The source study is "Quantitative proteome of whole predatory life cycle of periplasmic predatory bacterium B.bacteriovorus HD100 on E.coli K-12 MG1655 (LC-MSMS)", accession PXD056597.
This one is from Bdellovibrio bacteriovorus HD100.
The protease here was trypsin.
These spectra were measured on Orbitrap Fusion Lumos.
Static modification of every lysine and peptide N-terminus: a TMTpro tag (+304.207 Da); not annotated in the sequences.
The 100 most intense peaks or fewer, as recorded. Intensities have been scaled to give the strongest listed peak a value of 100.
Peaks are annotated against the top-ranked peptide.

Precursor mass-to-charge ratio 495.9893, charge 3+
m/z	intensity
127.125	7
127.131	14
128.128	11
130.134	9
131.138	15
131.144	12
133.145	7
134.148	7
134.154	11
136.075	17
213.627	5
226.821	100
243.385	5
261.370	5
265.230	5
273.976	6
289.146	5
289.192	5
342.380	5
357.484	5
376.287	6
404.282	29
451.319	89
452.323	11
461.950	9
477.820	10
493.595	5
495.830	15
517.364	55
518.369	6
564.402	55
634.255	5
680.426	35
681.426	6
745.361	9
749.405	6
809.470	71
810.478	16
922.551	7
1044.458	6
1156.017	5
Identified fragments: reporter 127.125; reporter 127.131; reporter 128.128; reporter 130.134; reporter 131.138; reporter 131.144; reporter 133.145; reporter 134.148; reporter 134.154; immonium Y 136.075; a1 376.287; b1 404.282; y1 451.319; y1 M+1 452.323; b2 517.364; b2 M+1 518.369; y2 564.402; b3 680.426; b3 M+1 681.426; b4 809.470; b4 M+1 810.478; b5 922.551
Assignment: VLYEILK
Est. probability: 98%
Molecular formula: C59[13C]14H122N10[15N]4O17; Theoretical neutral mass: 1484.9463 Da; Cleavages seen: 6 of 6; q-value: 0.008; Organism: Bdellovibrio bacteriovorus; Order not fixed by the main ion series: none